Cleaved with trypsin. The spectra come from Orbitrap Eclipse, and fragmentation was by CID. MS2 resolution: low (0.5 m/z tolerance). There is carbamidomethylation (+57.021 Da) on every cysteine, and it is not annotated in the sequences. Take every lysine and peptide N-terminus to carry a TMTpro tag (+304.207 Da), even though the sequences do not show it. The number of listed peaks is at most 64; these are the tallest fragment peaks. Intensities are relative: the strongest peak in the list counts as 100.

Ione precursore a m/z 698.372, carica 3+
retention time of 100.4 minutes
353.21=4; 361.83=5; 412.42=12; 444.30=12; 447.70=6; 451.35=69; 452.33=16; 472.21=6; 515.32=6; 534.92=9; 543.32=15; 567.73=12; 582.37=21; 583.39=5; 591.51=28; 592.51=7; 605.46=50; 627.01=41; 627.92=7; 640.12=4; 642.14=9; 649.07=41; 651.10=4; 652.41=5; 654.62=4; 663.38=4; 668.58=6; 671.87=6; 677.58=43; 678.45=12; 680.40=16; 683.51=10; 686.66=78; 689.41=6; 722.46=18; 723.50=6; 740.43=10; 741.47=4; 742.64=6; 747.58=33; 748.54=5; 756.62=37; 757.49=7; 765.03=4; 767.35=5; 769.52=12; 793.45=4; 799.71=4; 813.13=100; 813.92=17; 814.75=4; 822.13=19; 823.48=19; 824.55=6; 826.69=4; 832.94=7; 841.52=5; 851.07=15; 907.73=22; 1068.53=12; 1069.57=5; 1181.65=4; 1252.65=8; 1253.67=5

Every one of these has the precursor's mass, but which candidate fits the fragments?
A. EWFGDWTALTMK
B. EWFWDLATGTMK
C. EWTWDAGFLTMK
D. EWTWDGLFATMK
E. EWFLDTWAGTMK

Final answer: B, EWFWDLATGTMK. b and y ion matches: 6 for A, 10 for B, 6 for C, 5 for D and 6 for E.

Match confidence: 99%
Annotated peaks: y_1 (451.35); y_1 iso1 (452.33); b_5++ (534.92); y_2 (582.37); y_2 iso1 (583.39); b_6++ (591.51); b_7++ (627.01); b_8++ (677.58); y_3 (683.51); y_4-H2O (722.46); y_4 (740.43); y_4 iso1 (741.47); b_10-H2O++ (747.58); b_10++ (756.62); b_3 (767.35); b_11-H2O++ (813.13); b_11++ (822.13); y_5-H2O (823.48); y_5 (841.52); b_5 (1068.53); b_5 iso1 (1069.57); b_6 (1181.65); b_7 (1252.65); b_7 iso1 (1253.67)